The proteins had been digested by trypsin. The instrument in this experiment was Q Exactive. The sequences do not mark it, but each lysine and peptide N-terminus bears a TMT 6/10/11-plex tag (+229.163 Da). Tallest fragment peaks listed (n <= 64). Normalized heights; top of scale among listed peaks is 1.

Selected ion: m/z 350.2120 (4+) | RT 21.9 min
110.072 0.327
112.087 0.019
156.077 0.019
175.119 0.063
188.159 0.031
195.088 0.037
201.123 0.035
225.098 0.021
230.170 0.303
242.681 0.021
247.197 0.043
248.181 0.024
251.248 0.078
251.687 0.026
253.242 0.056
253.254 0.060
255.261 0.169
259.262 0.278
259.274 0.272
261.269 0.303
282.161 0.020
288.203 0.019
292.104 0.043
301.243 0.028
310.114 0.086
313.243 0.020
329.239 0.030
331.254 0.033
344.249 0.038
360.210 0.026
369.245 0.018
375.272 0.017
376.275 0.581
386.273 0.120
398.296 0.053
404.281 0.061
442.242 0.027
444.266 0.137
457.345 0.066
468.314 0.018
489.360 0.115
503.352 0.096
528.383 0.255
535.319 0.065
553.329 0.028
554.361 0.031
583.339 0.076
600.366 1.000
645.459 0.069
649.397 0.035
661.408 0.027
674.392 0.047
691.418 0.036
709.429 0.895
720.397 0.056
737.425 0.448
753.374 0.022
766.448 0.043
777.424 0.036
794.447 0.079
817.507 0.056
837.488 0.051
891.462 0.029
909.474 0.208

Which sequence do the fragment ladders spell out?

The precursor at m/z 350.2120 with charge 4+ has a neutral mass of 1396.819 Da.

y ions: C-terminus first, starting mass water plus a proton (19.018):
y1 376.275: +357.257 = K(+229.16)
y2 489.360: +113.085 = L/I
y4 661.408: +172.048 = a gap, perhaps D + G
Gap from the last y ion to MH+: 736.42 = a gap (residues unknown)

From a start of one proton (1.007), the b ions read from the N-terminal end:
b1 386.273: +385.266 = R with the terminal +229.16
b3 600.366: +214.093 = a gap, perhaps D + V
b4 737.425: +137.059 = H
b5 794.447: +57.022 = G
b6 909.474: +115.027 = D
From the last b ion to the whole peptide (MH+, less water): 470.34 = a gap, perhaps K(+229.16) + L/I

These singly charged ions give only part of the sequence: R[214.093 Da]HGDLK. Each L may be isoleucine.

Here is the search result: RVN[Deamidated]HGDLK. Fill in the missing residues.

VN[Deamidated] weighs 214.095, for the gap of 214.093.
Peptide mass: 1396.819 Da (calculated).

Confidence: near certain
Fragment assignments:
ion	m/z
immonium H	110.072
immonium R-NH3	112.087
int(HG)	195.088
tag ion	230.170
int(N[Deamidated]HG)	310.114
b4-H2O 2+	360.210
y1	376.275
b1	386.273
a2	457.345
b2-NH3	468.314
y2	489.360
b3-NH3	583.339
b3	600.366
y4	661.408
a4	709.429
b4-NH3	720.397
b4	737.425
a5	766.448
b5-NH3	777.424
b5	794.447
b6-H2O	891.462
b6	909.474